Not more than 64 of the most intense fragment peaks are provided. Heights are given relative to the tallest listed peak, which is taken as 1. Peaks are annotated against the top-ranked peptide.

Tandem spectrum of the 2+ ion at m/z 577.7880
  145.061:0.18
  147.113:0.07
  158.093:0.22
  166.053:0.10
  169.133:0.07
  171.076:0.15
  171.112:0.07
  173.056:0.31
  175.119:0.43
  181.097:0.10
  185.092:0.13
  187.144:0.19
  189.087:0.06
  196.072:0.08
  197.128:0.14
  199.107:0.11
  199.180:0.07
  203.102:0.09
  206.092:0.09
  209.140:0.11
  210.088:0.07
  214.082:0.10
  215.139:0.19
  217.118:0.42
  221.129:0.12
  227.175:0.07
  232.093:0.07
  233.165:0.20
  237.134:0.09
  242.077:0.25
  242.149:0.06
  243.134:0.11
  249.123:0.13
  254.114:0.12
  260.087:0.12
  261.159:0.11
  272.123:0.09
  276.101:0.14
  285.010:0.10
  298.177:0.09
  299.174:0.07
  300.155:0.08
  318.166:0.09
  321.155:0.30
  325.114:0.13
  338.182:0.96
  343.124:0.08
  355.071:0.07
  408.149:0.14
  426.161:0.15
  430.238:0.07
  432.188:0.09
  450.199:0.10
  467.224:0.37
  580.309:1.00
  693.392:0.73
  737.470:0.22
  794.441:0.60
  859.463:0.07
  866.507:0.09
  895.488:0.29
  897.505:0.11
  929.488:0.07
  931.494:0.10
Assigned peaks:
  145.061 a2
  158.093 y1-NH3
  171.076 int ST-H2O
  173.056 b2
  175.119 y1
  185.092 int TT-H2O
  187.144 int TI-CO
  189.087 int ST
  197.128 int TI-H2O
  199.180 int II-CO
  203.102 int TT
  215.139 int TI
  227.175 int II
  232.093 a3
  242.077 b3-H2O
  243.134 int IE
  260.087 b3
  321.155 y2-NH3
  338.182 y2
  343.124 b4-H2O
  450.199 y3-NH3
  467.224 y3
  580.309 y4
  693.392 y5
  794.441 y6
  895.488 y7
Call: DGSTTIIEYR (confidence 0.99)
Modified residues: none | Calculated mass: 1153.5615 Da | Cleavages seen: 8 of 9 | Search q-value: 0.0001 | Source protein: Eukaryotic translation initiation factor 3 subunit G (TIF35, A0A175W770) | Organism: Madurella mycetomatis | Order not fixed by the main ion series: D1-G2

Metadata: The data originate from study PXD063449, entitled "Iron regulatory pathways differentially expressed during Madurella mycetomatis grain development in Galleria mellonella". The origin of the sample is Madurella mycetomatis. Conditions of this sample: strain: MM55; material: mycelia; treatment: iron limitation; time: 7 days; medium: iron-deplete yeast nitrogen base with glucose and glutamine, pH 6.5; extract: SDS lysate, FASP tryptic digest. Proteolysis: trypsin. Data were collected with HCD fragmentation on Q Exactive.